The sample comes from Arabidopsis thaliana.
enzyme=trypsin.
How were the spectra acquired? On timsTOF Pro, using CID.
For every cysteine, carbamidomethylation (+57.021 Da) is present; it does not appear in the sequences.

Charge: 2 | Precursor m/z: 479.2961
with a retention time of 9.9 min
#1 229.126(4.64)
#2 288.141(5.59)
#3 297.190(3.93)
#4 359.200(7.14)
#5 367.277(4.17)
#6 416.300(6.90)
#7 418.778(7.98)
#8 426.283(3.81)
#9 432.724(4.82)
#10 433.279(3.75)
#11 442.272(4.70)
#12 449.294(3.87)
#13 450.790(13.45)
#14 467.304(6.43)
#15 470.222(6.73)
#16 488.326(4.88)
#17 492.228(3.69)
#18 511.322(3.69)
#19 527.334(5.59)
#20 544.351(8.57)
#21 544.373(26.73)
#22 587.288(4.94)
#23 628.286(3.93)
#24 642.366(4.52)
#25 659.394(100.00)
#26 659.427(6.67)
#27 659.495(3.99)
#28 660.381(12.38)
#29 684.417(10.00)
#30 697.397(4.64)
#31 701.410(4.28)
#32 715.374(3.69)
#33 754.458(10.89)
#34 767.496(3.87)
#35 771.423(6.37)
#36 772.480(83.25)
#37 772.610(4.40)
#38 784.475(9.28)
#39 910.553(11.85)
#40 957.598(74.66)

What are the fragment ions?
416.30	y3
544.35	y4
659.39	y5
772.48	y6
450.79	y7++
527.33	y4-NH3
642.37	y5-NH3
754.46	y6-H2O
442.27	y7-NH3++
957.60	prec

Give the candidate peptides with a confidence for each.
GKLDQLKR (99%)

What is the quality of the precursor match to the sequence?
The theoretical m/z is 479.2956, which gives an error of +1.0 ppm.